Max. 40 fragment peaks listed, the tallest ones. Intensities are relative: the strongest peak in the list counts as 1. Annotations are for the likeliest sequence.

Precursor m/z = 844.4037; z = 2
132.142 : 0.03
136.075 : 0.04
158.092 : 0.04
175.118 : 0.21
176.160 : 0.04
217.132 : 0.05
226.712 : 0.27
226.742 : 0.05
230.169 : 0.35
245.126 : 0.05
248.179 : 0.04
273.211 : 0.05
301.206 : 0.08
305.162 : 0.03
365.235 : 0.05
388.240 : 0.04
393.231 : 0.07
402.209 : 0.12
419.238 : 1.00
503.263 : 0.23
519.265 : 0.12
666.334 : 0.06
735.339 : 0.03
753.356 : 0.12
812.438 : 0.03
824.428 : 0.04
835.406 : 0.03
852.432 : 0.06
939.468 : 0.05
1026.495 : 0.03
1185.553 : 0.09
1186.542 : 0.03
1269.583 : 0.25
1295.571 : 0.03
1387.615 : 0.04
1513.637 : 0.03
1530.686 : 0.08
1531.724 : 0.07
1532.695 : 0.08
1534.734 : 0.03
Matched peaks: 175.118 -> y1 +R; 419.238 -> y3 +PF; 1185.553 -> y11; 1387.615 -> y13 +SD; 301.206 -> b1 +(tmt)-A; 388.240 -> b2 +S; 503.263 -> b3 +D; 666.334 -> b4 +Y; 753.356 -> b5 +S; 852.432 -> b6 +V; 939.468 -> b7 +S; 1026.495 -> b8 +S; 1269.583 -> b11 +AGD; 158.092 -> y1-NH3; 305.162 -> y2-NH3; 402.209 -> y3-NH3; 735.339 -> b5-H2O; 273.211 -> a1; 824.428 -> a6; 835.406 -> precursor-H2O 2+; 217.132 -> internal PF-CO; 245.126 -> internal PF; 136.075 -> imm(Y); 230.169 -> cleaved tag; 1186.542 -> y11 M+1
Possible sequences: {"(tmt)-ASDYSVSSAGDPFR": "firm"}
Modified residues: a TMT 6/10/11-plex tag on the N-terminus | Elemental formula: C70[13C]4H111N18[15N]O26 | Monoisotopic mass: 1686.8052 Da | Precursor mass error: -7.3 ppm | Explained intensity: 75% | Cleavages seen: 10 of 13 | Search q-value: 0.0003 | Neutral mass: 1686.793 Da

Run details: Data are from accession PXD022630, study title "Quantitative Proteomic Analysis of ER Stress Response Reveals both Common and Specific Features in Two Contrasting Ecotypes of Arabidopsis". Sample organism: Arabidopsis thaliana. The sample: material: whole seedlings. The sample was digested using trypsin. Fragmentation: HCD; instrument: Q Exactive.